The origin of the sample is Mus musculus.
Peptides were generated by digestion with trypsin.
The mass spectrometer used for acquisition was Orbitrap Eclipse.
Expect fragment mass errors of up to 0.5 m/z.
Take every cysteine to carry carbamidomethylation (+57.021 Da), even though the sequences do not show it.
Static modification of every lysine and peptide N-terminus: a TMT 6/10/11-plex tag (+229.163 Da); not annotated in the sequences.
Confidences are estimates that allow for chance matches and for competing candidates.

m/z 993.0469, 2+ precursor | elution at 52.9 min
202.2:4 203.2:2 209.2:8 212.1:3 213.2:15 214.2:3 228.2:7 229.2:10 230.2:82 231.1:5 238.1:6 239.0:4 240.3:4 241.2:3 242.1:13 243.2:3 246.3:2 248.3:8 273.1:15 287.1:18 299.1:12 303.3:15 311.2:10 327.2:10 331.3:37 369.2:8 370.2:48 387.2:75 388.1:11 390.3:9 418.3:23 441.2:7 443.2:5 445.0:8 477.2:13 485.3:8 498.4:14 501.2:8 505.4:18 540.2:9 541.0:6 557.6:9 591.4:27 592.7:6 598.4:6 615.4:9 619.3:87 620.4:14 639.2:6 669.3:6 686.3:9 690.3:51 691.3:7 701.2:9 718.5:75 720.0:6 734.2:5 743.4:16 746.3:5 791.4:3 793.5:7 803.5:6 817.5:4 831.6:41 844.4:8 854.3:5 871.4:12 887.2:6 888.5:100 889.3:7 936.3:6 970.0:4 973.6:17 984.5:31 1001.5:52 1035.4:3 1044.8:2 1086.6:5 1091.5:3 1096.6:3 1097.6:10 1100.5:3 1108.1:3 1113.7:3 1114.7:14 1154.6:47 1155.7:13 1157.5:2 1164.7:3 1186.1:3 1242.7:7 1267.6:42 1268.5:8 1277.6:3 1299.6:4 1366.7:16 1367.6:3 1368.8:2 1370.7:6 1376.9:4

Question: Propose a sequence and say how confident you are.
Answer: TSSNVLGIIQGAVEPDR
P(correct): 99%

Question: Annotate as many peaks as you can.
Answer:
y2-NH3 273.1
a1 303.3
b1 331.3
y3-H2O 369.2
y3-NH3 370.2
y3 387.2
y3 13C 388.1
a2 390.3
b2 418.3
a3 477.2
b3 505.4
a4 591.4
y5 615.4
b4 619.3
b4 13C 620.4
y6-NH3 669.3
y6 686.3
a5 690.3
b5 718.5
y7 743.4
a6 803.5
b6 831.6
y8-NH3 854.3
y8 or b7-NH3 871.4
b7 888.5
b7 13C 889.3
a8 973.6
y9 984.5
b8 1001.5
b9-H2O 1096.6
y10 1097.6
b9 1114.7
y11 1154.6
y11 13C 1155.7
b10 1242.7
y12 1267.6
y12 13C 1268.5
b11 1299.6
y13 1366.7
y13 13C 1367.6
b12 1370.7

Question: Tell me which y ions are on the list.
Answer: y3, y5, y6, y7, y9, y10, y11, y12 and y13.

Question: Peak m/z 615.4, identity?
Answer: m/z 615.4 is identified as y5, representing the last 5 residues (VEPDR), charge 1+.

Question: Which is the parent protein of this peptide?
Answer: Aminopeptidase NAALADL1 (Naaladl1, Q7M758), residues 350 to 366.